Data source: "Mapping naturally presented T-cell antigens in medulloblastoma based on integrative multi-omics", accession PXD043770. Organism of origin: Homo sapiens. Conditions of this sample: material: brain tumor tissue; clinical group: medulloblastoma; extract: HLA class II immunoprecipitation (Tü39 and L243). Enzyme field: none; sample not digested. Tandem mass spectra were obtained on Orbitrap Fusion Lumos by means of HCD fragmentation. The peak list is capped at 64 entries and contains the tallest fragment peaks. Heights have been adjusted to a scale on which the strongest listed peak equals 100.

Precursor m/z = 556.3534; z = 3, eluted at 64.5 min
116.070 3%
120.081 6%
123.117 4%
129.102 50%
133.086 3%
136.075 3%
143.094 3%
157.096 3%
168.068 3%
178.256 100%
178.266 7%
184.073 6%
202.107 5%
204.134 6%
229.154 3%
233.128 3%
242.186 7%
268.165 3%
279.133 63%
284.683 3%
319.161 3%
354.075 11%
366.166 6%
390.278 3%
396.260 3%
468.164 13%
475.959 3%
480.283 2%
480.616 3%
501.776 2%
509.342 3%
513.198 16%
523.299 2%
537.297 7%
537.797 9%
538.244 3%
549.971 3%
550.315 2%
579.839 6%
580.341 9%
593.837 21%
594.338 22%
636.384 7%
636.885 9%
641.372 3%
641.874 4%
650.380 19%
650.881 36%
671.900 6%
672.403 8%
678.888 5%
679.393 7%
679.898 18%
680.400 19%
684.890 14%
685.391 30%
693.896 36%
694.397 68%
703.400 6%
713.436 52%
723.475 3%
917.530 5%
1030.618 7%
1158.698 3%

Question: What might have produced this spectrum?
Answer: LKPGIKLTLSALLDGK - confident

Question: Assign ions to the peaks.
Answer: y2 at 204.134, y3 at 319.161, y7 at 703.400, y9 at 917.530, y10 at 1030.618, y11 at 1158.698, y14²⁺ at 713.436, y14³⁺ at 475.959, b2 at 242.186, b4 at 396.260, b5 at 509.342, y1-H2O at 129.102, y7-H2O at 685.391